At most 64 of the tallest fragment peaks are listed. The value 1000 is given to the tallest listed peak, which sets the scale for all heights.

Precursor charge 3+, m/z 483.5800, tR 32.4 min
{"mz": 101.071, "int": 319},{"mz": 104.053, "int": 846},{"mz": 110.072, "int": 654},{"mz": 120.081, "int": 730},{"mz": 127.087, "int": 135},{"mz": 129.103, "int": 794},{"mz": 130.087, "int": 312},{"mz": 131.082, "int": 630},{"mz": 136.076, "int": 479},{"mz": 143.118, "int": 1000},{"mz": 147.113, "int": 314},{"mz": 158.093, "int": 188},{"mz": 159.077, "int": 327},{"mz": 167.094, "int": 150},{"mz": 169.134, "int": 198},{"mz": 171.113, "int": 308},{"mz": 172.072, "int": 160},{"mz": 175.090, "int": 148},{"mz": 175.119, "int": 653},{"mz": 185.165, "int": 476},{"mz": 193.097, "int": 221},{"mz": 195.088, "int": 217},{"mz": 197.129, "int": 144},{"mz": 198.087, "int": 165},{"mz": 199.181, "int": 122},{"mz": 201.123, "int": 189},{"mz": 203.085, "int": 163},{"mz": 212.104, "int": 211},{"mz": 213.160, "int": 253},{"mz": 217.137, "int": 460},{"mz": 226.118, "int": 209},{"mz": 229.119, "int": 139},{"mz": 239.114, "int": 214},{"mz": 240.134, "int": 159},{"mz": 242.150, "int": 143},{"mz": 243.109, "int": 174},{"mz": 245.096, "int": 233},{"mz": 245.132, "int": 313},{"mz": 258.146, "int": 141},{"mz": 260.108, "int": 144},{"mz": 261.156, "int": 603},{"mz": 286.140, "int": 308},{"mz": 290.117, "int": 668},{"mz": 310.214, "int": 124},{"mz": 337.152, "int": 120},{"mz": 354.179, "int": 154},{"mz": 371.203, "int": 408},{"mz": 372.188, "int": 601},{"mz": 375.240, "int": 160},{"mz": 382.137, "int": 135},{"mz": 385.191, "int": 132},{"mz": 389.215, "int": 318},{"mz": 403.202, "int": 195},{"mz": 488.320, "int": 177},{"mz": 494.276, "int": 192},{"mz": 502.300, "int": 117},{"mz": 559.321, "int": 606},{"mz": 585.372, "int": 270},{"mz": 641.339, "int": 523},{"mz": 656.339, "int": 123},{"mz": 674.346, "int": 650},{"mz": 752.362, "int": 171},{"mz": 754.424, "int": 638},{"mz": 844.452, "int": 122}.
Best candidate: SAMLMAGLDGIQNK
How sure: secure, 99%
Formula: C60H105N17O20S2
Mass error: +1.3 ppm
Cleavages seen: 10 of 13
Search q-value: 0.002
Precursor neutral mass: 1447.718 Da
Peptide ends: one end was not made by the enzyme
Order not fixed by the main ion series: S1-A2, M5-A6, G7-L8
Fragment annotation:
  104.053 immonium M
  129.103 y1-H2O+
  290.117 b3+
  674.346 y6+
  131.082 y2++
  559.321 y5+
  261.156 y2+
  372.188 y3-NH3+
  371.203 y3-H2O+
  159.077 b2+
  101.071 immonium Q
  389.215 y3+
  147.113 y1+
  130.087 y1-NH3+
  286.140 internal-GLD
  403.202 b4+
  260.108 internal-MAG
  242.150 internal-AGL
  385.191 b4-H2O+
  656.339 y6-H2O+
  844.452 y8+
  502.300 y4+

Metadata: Organism: Methylomonas sp. The study asks why a single-point mutation (L219M) in alanyl-tRNA synthetase raises lactate tolerance in the methanotroph Methylomonas sp. DH-1. Whole-cell proteomes of strains carrying wild-type AlaRS or AlaRS L219M were compared under normal growth and lactate stress. Cell lysate proteins (100 µg) in TEAB reduced with DTT, alkylated with IAA, trypsin-digested, desalted on Oasis HLB; nanoLC on PepMap C18 50 cm, 130 min gradient; Q Exactive Plus positive mode, data-dependent top 12. Conditions of this sample: strain: DH-1; material: cells; medium: nitrate mineral salts medium with 20% methane. Cleavage enzyme: trypsin. Which instrument and fragmentation? Q Exactive Plus and HCD.